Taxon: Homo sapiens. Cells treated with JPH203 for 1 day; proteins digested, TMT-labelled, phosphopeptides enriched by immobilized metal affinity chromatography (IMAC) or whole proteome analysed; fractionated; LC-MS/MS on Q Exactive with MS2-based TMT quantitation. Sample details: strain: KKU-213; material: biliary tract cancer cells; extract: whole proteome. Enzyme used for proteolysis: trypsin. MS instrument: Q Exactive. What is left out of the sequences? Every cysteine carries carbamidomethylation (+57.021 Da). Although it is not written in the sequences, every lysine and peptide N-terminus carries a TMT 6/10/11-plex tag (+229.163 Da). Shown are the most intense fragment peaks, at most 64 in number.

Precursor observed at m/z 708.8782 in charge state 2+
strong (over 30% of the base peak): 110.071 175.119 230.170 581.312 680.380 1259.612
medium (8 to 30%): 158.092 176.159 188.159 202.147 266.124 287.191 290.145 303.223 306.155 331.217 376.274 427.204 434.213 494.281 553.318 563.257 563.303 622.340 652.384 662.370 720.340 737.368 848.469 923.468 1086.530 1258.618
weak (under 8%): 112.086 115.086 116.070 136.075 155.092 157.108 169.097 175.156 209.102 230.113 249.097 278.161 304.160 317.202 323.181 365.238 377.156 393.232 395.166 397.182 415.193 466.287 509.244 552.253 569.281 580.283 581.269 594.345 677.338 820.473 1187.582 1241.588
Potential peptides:
* TYSVPAHQER 99%
PTMs: only the fixed ones
Error: +4.1 ppm
Explained intensity: 71%
Bond coverage: 7 of 9
Protein: Holocytochrome c-type synthase (HCCS, P53701)
Measured neutral mass: 1415.742 Da
Residues whose order the peaks leave open: P5-A6, H7-Q8
Interpreted peaks:
* 110.071 = H immonium
* 112.086 = R-NH3 immonium
* 136.075 = Y immonium
* 157.108 = y1-H2O
* 158.092 = y1-NH3
* 169.097 = int PA
* 175.119 = y1
* 209.102 = int AH
* 230.170 = whole tag
* 266.124 = int HQ
* 303.223 = a1
* 304.160 = y2
* 306.155 = int PAH
* 331.217 = b1
* 377.156 = int HQE-H2O
* 395.166 = int HQE
* 415.193 = y3-NH3
* 434.213 = int PAHQ
* 466.287 = a2
* 494.281 = b2
* 552.253 = y4-NH3
* 553.318 = a3
* 563.257 = int PAHQE
* 563.303 = b3-H2O
* 569.281 = y4
* 581.312 = b3
* 652.384 = a4
* 662.370 = b4-H2O
* 680.380 = b4
* 720.340 = y6-NH3
* 737.368 = y6
* 820.473 = a6
* 848.469 = b6
* 923.468 = y8
* 1086.530 = y9